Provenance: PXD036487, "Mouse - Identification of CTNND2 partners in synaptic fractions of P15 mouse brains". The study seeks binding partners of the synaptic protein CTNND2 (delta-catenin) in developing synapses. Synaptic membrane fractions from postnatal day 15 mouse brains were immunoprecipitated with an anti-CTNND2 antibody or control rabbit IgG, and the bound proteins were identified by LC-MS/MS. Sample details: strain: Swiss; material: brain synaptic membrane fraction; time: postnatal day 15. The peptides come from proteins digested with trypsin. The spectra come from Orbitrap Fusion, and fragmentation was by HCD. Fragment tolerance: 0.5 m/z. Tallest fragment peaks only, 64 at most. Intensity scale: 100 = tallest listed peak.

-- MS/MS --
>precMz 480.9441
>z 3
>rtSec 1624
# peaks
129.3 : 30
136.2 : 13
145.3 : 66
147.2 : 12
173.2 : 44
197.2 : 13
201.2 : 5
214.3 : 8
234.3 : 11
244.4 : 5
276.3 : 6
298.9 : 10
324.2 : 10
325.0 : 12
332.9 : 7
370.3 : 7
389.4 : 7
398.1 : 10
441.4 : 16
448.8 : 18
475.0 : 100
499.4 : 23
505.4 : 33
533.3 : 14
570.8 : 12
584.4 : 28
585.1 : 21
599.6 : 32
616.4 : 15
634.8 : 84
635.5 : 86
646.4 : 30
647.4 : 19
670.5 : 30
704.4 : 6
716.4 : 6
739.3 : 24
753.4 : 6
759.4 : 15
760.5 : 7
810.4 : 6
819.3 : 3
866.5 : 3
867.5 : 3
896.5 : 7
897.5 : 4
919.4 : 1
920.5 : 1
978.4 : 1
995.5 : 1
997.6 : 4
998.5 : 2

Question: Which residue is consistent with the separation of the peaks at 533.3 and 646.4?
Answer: Gap: 113.1 | Match: leucine or isoleucine (L/I) | Residue mass: 113.1

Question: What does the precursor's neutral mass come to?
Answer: It comes to 1439.810 Da, via (m/z − 1.00728) × 3.

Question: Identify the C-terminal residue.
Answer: K, lysine.

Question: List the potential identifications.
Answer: TATGLTHIIETRK
Match confidence: high
Could also be: none

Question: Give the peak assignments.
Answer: 147.2 [y1] | 533.3 [y4] | 646.4 [y5] | 759.4 [y6] | 896.5 [y7] | 448.8 [y7^2+] | 997.6 [y8] | 499.4 [y8^2+] | 584.4 [y10^2+] | 634.8 [y11^2+] | 670.5 [y12^2+] | 173.2 [b2] | 398.1 [b8^2+] | 332.9 [b7-H2O^2+] | 389.4 [b8-H2O^2+] | 145.3 [a2] | 475.0 [parent-H2O^3+] | 760.5 [y6 isotope] | 897.5 [y7 isotope] | 998.5 [y8 isotope]